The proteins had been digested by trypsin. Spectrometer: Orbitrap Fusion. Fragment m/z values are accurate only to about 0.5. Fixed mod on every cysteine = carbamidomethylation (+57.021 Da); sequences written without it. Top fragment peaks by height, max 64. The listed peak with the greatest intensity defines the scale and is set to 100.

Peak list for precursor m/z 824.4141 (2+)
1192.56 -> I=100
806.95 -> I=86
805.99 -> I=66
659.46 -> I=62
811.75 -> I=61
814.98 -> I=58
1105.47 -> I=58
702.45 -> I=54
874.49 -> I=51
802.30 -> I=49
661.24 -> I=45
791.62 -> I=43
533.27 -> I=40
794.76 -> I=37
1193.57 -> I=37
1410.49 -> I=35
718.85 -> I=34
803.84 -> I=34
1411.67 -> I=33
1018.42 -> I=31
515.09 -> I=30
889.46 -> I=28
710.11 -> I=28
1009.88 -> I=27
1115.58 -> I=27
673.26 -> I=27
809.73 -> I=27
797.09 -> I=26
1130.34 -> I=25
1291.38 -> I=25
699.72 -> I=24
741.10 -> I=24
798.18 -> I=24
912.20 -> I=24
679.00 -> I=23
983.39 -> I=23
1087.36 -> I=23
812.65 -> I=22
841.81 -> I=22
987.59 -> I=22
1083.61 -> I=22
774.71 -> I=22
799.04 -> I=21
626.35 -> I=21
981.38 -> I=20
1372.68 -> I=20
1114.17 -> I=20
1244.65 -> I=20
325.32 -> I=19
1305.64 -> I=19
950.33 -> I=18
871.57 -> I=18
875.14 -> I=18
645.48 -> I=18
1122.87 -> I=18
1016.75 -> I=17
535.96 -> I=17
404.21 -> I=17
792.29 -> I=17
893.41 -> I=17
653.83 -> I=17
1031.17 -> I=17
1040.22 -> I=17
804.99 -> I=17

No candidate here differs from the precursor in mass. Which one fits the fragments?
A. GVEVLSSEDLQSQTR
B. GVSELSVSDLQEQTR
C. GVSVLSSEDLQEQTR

Answer: C

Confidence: almost certain
Assignments: y3 at 404.21; y4 at 533.27; y5 at 661.24; b9 at 874.49; y7 at 889.46; b10 at 987.59; y8 at 1018.42; y9 at 1105.47; b11 at 1115.58; y10 at 1192.56; y10 iso1 at 1193.57; b12 at 1244.65; y11 at 1305.64; b13 at 1372.68